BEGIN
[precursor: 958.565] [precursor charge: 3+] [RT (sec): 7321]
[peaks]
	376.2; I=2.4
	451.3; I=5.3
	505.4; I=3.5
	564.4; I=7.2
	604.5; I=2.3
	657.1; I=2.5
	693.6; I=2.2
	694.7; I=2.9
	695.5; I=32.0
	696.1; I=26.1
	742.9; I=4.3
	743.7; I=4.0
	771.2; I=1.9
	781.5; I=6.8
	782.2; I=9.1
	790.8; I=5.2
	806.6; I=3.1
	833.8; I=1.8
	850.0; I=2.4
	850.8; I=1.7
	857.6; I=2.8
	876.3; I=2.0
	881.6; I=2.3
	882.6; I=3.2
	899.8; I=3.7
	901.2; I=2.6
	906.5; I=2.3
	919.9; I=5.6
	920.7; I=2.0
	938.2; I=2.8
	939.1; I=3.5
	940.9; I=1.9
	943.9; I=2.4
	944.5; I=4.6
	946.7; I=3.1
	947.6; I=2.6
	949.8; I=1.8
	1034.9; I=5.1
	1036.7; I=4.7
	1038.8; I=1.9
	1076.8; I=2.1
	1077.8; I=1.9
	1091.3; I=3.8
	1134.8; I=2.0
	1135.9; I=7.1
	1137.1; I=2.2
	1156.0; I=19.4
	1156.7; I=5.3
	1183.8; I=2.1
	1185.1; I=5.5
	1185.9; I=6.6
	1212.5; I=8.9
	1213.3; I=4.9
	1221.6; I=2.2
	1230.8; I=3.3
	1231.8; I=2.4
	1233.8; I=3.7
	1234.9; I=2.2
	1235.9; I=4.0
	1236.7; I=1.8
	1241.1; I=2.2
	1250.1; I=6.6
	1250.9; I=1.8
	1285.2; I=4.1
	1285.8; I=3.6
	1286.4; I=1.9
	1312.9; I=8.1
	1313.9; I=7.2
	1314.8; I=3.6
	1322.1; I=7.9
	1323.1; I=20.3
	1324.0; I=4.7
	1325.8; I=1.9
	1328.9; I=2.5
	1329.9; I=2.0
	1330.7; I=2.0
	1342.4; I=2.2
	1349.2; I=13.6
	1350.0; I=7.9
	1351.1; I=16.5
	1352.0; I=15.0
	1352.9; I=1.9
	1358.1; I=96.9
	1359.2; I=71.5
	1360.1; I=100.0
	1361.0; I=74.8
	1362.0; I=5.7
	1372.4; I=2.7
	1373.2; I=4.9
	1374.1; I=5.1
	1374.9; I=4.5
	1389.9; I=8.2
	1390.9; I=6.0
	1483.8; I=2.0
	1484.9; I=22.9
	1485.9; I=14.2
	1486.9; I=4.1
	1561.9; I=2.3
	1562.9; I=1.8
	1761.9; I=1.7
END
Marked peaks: 451.3 y1 +K[TMTpro]; 564.4 y2 +L; 693.6 y3 +E; 806.6 y4 +I; 1076.8 y6 +NR; 1389.9 y9 +TLV; 695.5 y9²⁺; 1561.9 y11 +GD; 781.5 y11²⁺; 919.9 y13²⁺ +FE; 1135.9 y14²⁺ +K[TMTpro]; 1250.1 y16²⁺ +EV; 376.2 b1 +[TMTpro]-A; 505.4 b2 +E; 604.5 b3 +V; 1036.7 b4 +K[TMTpro]; 1183.8 b5 +F; 1312.9 b6 +E; 1484.9 b8 +GD; 742.9 b8²⁺; 850.0 b10²⁺ +TL; 1091.3 b14²⁺; 1156.0 b15²⁺ +E; 1212.5 b16²⁺ +L; 1313.9 b6 iso1; 1390.9 y9 iso1; 1485.9 b8 iso1; 1562.9 y11 iso1
ID: [TMTpro]-AEVK[TMTpro]FEGDTLVNRIELK[TMTpro]
Match probability: 99%
Mods: a TMTpro tag on the N-terminus, a TMTpro tag on K4 and a TMTpro tag on K17
Elemental formula: C111[13C]21H220N26[15N]6O37
Calculated monoisotopic mass: 2872.6844 Da
Share of listed intensity explained: 24%
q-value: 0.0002
Protein match: Green fluorescent protein (GFP, P42212)
Location: 110-126
Protein's organism: Aequorea victoria
Measured neutral mass: 2872.673 Da

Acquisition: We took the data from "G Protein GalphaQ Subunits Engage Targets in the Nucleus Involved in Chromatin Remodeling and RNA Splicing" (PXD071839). The sample material stems from Homo sapiens. Proteolysis: trypsin. Note that the data were acquired on Orbitrap Fusion with CID fragmentation. Fragment masses are of low resolution, good to about 0.5 m/z.